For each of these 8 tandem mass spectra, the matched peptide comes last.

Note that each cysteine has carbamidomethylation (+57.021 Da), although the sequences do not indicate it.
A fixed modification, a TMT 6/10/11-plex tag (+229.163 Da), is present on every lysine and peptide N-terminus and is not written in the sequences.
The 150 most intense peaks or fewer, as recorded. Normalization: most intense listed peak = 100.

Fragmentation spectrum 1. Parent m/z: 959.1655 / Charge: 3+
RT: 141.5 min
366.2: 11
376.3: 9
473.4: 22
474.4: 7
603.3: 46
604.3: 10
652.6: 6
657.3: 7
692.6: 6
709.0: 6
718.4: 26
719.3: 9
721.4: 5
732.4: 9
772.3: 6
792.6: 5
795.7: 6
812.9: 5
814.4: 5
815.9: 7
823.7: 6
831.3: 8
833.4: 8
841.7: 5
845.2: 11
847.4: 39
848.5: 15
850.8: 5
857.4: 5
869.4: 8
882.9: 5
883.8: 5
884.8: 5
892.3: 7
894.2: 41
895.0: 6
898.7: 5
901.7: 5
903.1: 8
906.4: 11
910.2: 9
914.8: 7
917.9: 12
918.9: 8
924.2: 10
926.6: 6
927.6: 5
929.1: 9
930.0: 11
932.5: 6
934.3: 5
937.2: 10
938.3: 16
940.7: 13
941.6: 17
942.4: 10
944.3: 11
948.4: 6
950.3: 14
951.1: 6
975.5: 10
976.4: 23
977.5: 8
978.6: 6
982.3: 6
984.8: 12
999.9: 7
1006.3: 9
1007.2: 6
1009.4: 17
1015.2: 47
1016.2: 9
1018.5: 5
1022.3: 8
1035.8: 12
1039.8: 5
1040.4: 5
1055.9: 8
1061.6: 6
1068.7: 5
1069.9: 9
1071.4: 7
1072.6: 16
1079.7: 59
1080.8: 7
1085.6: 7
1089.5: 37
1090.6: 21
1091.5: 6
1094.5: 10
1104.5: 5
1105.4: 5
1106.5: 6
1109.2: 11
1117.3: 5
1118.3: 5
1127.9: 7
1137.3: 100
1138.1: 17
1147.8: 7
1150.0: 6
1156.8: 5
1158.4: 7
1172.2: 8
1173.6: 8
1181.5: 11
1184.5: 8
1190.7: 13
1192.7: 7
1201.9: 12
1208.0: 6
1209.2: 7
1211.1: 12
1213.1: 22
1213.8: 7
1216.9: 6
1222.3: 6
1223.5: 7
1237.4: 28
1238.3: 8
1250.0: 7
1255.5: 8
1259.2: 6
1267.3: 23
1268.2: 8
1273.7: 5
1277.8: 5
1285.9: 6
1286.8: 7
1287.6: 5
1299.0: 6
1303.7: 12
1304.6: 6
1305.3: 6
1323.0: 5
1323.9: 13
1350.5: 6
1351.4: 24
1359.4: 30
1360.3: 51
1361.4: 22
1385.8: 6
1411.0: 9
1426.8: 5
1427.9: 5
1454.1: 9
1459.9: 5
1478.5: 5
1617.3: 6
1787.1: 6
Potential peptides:
* LMEEDELPSWIIKDDAEVER [99%]
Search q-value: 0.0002
Marked peaks: 1137.3 b15^2 or y17^2 | 1079.7 b14^2 | 1015.2 y15^2 | 603.3 y5 | 894.2 y13^2 | 847.4 b5 | 1089.5 b7 | 1237.4 b17^2 | 718.4 y6 | 1351.4 b19^2 | 1267.3 y19^2 | 976.4 b6 | 1090.6 b7+i | 941.6 y14-H2O^2 | 1072.6 y16^2 | 848.5 b5+i | 1190.7 y8 | 1303.7 y9 | 1201.9 y18^2 | 845.2 y19^3 or y12^2 | 604.3 y5+i | 719.3 y6+i | 732.4 b4 | 833.4 y7 | 977.5 b6+i | 1173.6 y8-NH3 | 1304.6 y9+i | 709.0 y10^2 | 1787.1 y13 | 1273.7 b9

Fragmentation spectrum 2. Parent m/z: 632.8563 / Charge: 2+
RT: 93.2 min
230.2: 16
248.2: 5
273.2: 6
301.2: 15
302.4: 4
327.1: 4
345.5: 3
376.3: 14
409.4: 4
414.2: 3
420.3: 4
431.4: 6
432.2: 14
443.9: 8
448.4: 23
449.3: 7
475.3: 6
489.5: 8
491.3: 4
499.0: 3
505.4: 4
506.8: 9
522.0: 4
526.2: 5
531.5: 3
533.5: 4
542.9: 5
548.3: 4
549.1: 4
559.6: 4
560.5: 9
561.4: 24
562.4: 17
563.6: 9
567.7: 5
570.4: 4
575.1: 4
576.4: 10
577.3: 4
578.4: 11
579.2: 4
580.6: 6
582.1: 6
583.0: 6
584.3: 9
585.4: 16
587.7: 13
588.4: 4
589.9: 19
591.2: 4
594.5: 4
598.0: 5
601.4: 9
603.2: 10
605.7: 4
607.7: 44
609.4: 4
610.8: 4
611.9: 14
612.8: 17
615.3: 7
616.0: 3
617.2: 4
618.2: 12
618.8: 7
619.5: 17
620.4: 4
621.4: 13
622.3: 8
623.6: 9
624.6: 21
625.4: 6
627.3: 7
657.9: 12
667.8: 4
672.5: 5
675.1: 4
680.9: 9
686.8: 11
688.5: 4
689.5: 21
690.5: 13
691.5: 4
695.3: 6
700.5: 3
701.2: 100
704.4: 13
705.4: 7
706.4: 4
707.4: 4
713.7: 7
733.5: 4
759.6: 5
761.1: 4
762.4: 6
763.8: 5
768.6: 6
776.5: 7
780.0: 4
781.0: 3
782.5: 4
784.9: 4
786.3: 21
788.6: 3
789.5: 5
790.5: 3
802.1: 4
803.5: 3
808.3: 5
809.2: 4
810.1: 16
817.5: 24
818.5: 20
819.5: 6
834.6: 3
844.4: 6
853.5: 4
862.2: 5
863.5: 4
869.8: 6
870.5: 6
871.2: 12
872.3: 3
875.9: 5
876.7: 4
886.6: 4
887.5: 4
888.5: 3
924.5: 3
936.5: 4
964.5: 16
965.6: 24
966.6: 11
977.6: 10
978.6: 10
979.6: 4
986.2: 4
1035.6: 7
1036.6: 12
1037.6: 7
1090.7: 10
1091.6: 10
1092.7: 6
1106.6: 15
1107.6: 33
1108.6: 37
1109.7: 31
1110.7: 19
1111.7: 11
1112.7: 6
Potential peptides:
* AFIQQCIR [90%]
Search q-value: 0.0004
Marked peaks: 561.4 b3 | 817.5 y6 or b5 | 448.4 b2 or y3 | 689.5 b4 | 964.5 y7 | 301.2 b1 | 704.4 y5 | 977.6 b6 | 576.4 y4 | 1090.7 b7 | 705.4 y5+i | 577.3 y4+i | 420.3 a2

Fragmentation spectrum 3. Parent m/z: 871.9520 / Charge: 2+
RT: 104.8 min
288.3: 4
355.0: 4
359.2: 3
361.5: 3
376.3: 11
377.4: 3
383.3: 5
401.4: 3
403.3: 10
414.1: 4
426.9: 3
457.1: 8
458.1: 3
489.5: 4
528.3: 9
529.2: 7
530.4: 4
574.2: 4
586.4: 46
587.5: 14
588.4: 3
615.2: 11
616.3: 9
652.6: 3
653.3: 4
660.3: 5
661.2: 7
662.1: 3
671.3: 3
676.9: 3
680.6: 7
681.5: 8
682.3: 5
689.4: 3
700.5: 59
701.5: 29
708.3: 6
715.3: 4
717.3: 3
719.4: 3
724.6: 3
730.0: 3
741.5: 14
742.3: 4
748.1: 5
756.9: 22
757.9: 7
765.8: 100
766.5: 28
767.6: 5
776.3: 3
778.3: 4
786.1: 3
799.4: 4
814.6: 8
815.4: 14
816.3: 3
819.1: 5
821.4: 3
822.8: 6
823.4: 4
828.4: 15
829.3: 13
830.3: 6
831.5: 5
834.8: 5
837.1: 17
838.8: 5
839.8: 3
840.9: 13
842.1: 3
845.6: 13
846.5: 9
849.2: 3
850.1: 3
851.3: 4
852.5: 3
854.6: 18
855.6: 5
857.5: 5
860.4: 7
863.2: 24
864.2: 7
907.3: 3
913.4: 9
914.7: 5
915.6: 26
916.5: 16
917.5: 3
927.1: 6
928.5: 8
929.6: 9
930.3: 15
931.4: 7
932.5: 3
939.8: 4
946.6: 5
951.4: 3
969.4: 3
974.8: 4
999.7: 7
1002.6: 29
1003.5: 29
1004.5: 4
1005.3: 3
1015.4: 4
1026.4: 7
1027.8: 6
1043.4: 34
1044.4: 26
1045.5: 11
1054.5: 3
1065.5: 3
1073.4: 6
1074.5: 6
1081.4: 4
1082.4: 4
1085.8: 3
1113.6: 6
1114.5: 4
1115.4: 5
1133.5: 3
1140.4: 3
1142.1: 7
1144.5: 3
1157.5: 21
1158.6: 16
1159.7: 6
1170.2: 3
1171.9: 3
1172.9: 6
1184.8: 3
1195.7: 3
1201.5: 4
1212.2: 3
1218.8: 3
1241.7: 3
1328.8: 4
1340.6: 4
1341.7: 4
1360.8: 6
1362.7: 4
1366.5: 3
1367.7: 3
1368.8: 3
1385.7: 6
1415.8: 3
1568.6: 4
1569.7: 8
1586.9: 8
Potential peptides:
* MSNRPNNNPGGSLR [95%]
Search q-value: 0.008
Marked peaks: 700.5 y7 | 586.4 y6 | 1043.4 b7 | 701.5 y7+i | 1044.4 b7+i | 1157.5 b8 | 1158.6 b8+i | 815.4 b5 | 587.5 y6+i | 929.6 b6 | 928.5 y9 | 288.3 y2 | 816.3 b5+i

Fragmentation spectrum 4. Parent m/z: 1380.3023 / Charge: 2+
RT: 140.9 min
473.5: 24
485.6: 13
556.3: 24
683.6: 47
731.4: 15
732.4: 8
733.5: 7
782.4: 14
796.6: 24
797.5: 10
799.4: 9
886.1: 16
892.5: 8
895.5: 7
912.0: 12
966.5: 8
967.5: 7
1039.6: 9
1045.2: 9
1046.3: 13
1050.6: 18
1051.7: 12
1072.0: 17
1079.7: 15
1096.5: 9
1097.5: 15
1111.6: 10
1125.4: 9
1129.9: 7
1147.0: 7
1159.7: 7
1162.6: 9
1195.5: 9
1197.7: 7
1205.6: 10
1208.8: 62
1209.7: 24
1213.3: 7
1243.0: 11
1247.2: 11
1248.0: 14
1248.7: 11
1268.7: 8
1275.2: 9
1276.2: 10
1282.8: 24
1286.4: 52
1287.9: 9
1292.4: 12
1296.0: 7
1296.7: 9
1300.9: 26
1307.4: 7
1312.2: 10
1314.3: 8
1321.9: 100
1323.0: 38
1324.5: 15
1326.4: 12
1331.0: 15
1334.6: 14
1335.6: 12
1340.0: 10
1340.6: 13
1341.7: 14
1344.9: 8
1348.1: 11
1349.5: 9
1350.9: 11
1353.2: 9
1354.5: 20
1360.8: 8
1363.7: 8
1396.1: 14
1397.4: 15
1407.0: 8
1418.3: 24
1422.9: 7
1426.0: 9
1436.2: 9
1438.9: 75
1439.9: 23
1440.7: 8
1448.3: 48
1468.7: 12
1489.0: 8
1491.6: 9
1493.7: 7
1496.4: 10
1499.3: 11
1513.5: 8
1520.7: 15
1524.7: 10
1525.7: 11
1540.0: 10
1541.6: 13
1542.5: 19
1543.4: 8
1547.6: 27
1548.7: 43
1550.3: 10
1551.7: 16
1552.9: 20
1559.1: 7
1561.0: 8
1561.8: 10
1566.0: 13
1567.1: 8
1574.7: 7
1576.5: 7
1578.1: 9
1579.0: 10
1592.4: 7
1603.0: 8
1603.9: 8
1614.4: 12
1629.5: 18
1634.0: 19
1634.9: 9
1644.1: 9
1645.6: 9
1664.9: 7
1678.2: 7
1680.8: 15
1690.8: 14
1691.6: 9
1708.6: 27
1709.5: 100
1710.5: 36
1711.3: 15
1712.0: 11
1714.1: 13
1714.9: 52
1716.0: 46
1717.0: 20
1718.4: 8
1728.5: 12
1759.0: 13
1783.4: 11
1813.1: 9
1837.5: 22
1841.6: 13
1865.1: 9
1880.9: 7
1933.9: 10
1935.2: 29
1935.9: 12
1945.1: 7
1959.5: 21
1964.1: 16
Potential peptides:
* AALAPELALEIPSGSQADIPLPK [99%]
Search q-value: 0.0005
Marked peaks: 1321.9 b11 | 1438.9 y12 | 1208.8 b10 | 683.6 y4 | 1323.0 b11+i | 796.6 y5 | 1209.7 b10+i | 556.3 b4 | 473.5 y2 | 1439.9 y12+i | 1964.1 b18 | 1680.8 y14 | 1079.7 b9 | 782.4 b6 | 1341.7 y11 | 485.6 b3 | 797.5 y5+i | 1865.1 y16 | 966.5 b8 | 1197.7 y9 | 895.5 b7

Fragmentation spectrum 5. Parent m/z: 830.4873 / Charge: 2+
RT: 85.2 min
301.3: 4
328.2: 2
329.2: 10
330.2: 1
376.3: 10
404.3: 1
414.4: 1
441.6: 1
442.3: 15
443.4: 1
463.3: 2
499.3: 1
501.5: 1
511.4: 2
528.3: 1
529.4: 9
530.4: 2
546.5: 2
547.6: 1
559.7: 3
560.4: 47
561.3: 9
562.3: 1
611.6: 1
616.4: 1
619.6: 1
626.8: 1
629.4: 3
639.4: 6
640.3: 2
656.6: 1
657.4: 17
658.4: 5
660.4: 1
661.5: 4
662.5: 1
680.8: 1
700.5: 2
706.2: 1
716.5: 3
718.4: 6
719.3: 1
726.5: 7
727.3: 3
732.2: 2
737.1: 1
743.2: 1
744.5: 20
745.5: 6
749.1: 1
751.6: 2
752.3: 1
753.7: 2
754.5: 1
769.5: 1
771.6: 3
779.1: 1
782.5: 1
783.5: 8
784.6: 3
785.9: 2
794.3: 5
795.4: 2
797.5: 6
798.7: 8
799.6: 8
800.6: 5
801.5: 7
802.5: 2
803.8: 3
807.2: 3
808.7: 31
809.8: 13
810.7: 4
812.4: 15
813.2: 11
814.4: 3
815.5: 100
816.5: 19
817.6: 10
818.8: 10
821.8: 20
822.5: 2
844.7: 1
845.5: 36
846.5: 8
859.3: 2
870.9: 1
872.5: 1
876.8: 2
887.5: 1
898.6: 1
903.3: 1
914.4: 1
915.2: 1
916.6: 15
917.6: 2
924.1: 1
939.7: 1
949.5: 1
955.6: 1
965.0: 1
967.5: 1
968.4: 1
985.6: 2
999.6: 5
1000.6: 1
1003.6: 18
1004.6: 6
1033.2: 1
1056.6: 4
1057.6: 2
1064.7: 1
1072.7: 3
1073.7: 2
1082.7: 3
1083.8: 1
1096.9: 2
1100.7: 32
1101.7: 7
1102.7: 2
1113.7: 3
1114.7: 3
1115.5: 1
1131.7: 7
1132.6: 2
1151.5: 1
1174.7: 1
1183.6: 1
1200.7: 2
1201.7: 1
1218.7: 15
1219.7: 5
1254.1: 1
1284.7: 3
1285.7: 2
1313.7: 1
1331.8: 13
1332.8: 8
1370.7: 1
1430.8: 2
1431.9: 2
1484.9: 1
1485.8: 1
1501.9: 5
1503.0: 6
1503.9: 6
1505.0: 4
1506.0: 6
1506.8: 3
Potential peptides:
* VLSQSTPGTPSK [99%]
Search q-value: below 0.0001
Marked peaks: 815.5 y6 | 560.4 y3 | 845.5 b6 | 1100.7 b9 | 744.5 b5 | 821.8 precursor-H2O^2 | 816.5 y6+i | 1003.6 y8 | 657.4 b4 | 1218.7 y10 | 916.6 y7 | 442.3 b2 | 1331.8 y11 | 329.2 b1 | 376.3 y1 | 561.3 y3+i | 529.4 b3 | 1332.8 y11+i | 846.5 b6+i | 1131.7 y9 | 1101.7 b9+i | 726.5 b5-H2O | 797.5 y6-H2O | 1004.6 y8+i | 745.5 b5+i | 718.4 y5 | 639.4 b4-H2O | 1219.7 y10+i | 658.4 b4+i | 999.6 b8 | 301.3 a1 | 661.5 y4 | 629.4 a4 | 1114.7 y9-NH3 | 1072.7 a9 | 727.3 b5-H2O+i | 1113.7 y9-H2O | 1284.7 b11 | 716.5 a5 | 1082.7 b9-H2O | 530.4 b3+i | 640.3 b4-H2O+i | 917.6 y7+i | 511.4 b3-H2O | 1132.6 y9+i | 1285.7 b11+i | 1083.8 b9-H2O+i | 1115.5 y9-NH3+i | 719.3 y5+i | 443.4 b2+i | 1000.6 b8+i | 662.5 y4+i

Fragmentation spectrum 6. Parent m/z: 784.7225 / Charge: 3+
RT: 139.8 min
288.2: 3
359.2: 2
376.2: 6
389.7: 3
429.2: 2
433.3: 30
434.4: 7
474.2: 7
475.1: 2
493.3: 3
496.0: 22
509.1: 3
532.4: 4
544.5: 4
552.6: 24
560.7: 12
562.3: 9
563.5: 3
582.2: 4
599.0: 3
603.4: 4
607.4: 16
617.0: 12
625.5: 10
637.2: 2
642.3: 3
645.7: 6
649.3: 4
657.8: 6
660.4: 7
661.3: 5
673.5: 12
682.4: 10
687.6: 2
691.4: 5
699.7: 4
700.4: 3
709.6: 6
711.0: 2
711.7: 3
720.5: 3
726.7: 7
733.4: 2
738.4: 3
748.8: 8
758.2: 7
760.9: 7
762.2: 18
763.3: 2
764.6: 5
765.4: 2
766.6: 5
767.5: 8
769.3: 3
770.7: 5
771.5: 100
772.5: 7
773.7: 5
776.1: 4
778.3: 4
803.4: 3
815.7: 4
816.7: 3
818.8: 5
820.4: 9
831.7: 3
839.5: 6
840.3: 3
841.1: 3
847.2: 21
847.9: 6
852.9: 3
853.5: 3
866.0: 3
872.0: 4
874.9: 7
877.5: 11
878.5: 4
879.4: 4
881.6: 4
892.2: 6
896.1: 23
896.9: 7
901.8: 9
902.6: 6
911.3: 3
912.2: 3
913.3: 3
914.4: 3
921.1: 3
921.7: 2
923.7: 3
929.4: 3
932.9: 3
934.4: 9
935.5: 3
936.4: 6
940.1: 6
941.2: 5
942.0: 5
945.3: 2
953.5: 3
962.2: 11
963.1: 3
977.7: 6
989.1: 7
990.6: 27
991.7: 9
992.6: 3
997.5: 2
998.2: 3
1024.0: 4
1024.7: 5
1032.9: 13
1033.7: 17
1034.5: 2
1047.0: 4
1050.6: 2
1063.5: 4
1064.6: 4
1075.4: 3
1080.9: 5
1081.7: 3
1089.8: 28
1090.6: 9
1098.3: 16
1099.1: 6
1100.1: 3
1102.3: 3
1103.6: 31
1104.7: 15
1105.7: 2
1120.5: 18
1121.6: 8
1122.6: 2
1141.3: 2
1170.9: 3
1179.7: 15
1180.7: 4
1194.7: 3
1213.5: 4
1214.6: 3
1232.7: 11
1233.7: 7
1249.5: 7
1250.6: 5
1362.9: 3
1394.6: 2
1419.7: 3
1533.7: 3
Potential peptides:
* VFQCLLIEGENCGEDALR [99%]
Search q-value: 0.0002
Marked peaks: 1103.6 b7 | 1089.8 b17^2 | 990.6 b6 | 552.6 b7^2 or y10-NH3^2 | 496.0 b6^2 | 847.2 b12^2 | 1120.5 y10 | 1104.7 b7+i | 1032.9 b16^2 | 617.0 b8^2 or y11-NH3^2 | 560.7 y10^2 | 877.5 b5 | 1232.7 b8 | 625.5 y11^2 | 934.4 y8 | 820.4 y7 | 991.7 b6+i | 1121.6 y10+i | 660.4 y6 | 1249.5 y11 | 474.2 y4 | 1233.7 b8+i | 1250.6 y11+i | 878.5 b5+i | 1063.5 y9 | 288.2 y2 | 642.3 y6-H2O | 935.5 y8+i | 475.1 y4+i | 359.2 y3

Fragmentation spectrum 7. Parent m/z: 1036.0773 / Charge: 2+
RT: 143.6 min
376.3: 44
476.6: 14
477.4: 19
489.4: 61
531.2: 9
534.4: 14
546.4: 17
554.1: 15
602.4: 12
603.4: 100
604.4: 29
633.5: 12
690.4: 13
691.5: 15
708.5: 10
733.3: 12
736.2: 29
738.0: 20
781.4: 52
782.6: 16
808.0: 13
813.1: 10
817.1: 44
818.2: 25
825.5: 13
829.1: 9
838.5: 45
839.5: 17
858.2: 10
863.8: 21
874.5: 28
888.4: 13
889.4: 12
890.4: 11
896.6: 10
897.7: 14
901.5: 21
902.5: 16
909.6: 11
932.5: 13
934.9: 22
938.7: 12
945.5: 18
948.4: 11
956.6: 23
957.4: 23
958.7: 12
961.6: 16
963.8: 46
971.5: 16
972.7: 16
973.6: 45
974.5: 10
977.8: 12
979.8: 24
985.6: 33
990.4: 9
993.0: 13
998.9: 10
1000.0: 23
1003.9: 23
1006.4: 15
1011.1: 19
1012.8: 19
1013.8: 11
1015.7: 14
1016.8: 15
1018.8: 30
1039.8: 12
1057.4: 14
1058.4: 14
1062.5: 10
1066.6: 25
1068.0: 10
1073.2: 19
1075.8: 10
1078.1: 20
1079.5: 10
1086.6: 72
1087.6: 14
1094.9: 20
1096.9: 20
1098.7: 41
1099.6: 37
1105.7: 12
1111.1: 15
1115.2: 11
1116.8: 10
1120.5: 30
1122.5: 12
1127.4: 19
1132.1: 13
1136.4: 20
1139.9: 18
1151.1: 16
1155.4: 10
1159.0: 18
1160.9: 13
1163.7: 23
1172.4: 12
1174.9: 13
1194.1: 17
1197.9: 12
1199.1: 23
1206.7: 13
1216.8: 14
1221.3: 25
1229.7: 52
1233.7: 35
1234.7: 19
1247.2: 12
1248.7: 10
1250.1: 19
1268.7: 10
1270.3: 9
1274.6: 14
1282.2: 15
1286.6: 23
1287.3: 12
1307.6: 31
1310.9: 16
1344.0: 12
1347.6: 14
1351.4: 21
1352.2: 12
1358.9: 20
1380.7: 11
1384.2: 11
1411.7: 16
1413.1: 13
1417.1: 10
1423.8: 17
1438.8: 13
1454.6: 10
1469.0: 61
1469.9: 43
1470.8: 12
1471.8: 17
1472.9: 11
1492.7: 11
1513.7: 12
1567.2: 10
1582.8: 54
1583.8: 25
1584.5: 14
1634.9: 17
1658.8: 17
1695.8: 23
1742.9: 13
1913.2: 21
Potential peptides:
* GNSDGTLVLFFSDLK [99%]
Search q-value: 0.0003
Marked peaks: 603.4 b4 | 1086.6 b9 | 489.4 y2 | 1469.0 y11 | 1582.8 b13 | 973.6 b8 | 838.5 y5 | 376.3 y1 | 1469.9 y11+i | 1098.7 y7 | 1233.7 b10 | 985.6 y6 | 874.5 b7 | 1583.8 b13+i | 1234.7 b10+i | 839.5 y5+i | 1310.9 y9 | 691.5 y4 | 1087.6 b9+i | 1380.7 b11 | 974.5 b8+i

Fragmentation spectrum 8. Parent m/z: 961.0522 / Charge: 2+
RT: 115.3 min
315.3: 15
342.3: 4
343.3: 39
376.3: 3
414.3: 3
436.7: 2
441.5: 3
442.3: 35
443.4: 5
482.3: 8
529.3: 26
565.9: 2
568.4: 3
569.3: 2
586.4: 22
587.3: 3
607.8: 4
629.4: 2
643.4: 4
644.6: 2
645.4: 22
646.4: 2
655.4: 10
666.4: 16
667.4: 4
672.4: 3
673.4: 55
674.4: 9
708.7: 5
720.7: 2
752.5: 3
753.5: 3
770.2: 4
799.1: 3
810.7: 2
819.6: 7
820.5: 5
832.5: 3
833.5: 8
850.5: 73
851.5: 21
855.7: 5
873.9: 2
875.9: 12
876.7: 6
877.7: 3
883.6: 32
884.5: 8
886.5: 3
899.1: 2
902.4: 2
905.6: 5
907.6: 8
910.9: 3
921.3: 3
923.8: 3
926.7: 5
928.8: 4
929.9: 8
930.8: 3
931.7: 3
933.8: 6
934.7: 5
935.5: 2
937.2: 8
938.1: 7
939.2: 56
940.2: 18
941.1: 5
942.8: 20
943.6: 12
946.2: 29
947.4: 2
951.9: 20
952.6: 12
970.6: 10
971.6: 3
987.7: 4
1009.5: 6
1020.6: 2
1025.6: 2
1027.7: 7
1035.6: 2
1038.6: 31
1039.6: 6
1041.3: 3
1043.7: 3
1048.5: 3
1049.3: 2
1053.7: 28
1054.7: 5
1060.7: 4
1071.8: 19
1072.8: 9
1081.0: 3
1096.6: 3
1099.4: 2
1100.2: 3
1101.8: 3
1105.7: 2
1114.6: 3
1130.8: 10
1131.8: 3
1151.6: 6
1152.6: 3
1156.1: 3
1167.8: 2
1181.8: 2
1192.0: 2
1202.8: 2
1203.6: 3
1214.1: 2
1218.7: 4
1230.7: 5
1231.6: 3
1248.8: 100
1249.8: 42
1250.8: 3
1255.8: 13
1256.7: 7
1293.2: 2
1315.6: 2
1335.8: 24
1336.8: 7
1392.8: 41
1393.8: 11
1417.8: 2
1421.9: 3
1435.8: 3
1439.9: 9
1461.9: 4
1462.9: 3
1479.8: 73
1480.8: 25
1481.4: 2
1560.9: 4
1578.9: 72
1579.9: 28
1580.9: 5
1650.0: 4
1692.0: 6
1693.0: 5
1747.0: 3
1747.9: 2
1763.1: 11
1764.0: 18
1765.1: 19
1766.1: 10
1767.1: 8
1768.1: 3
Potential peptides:
* IVSGSPISTPSPSPLPR [99%]
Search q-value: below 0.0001
Marked peaks: 1248.8 y12 | 1479.8 y15 | 850.5 y8 | 1578.9 y16 | 673.4 b5 | 1249.8 y12+i | 1392.8 y14 | 343.3 b1 | 442.3 b2 | 883.6 b7 | 1038.6 y10 | 1579.9 y16+i | 1053.7 b9-H2O | 529.3 b3 | 1480.8 y15+i | 1335.8 y13 | 645.4 a5 | 586.4 b4 | 851.5 y8+i | 951.9 precursor-H2O^2 | 1071.8 b9 | 666.4 y6 | 315.3 a1 | 1255.8 b11 | 1393.8 y14+i | 655.4 b5-H2O | 970.6 b8 | 1072.8 b9+i | 674.4 b5+i | 1439.9 b13 | 482.3 y4 | 884.5 b7+i | 833.5 y8-NH3 | 1336.8 y13+i | 1256.7 b11+i | 1039.6 y10+i | 855.7 a7 | 1230.7 y12-H2O | 1054.7 b9-H2O+i | 443.4 b2+i | 1560.9 y16-H2O | 1650.0 b15 | 667.4 y6+i | 1461.9 y15-H2O | 1747.0 b16 | 1231.6 y12-H2O+i | 414.3 a2 | 568.4 b4-H2O | 832.5 y8-H2O | 752.5 b6-H2O | 1421.9 b13-H2O | 587.3 b4+i | 971.6 b8+i | 1020.6 y10-H2O | 1747.9 b16+i

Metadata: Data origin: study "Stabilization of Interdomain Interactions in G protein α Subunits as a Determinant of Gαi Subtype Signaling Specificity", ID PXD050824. The sample is from Homo sapiens. Proximity-labeling proteomics compared the interaction partners of the closely related G protein subunits Gαi1 and Gαi2 to explain why Gαi1 engages targets such as PDZ-RhoGEF more strongly. Labeled proteins were digested on bead, multiplexed with TMT 11-plex and fractionated, so each run mixes all conditions. The digest was prepared with trypsin. Peptides were fragmented with CID and the spectra were recorded on Orbitrap Fusion. Fragment masses are of low resolution, good to about 0.5 m/z.